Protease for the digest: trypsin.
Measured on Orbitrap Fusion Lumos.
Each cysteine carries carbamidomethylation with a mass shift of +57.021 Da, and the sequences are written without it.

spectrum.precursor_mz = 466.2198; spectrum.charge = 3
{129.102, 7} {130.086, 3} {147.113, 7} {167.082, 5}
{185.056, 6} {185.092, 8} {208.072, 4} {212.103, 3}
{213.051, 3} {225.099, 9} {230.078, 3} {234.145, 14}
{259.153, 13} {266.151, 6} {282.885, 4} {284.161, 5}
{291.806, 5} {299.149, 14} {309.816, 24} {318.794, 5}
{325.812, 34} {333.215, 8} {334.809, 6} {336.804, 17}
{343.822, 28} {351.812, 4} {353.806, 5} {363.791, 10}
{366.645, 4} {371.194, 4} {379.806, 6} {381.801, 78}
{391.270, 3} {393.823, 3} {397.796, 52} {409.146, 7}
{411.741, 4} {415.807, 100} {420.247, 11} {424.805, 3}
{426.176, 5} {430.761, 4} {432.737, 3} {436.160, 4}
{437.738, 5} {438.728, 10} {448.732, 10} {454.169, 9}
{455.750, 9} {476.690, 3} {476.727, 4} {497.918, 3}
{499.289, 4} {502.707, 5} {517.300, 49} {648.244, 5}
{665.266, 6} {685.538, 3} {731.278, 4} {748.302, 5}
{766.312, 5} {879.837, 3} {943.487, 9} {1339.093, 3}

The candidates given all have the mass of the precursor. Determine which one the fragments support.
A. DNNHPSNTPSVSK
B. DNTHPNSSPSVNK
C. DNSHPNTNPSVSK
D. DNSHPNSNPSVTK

C

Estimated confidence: almost certain
Assignments:
  129.102 y1-H2O
  130.086 y1-NH3
  147.113 y1
  213.051 b2-NH3
  230.078 b2
  234.145 y2
  259.153 y5++
  266.151 internal-PSV-H2O
  284.161 internal-PSV
  333.215 y3
  371.194 internal-PSVS
  420.247 y4
  426.176 a4
  436.160 b4-H2O
  454.169 b4
  499.289 y5-H2O
  517.300 y5
  648.244 b6-NH3
  665.266 b6
  748.302 b7-H2O
  766.312 b7
  943.487 y9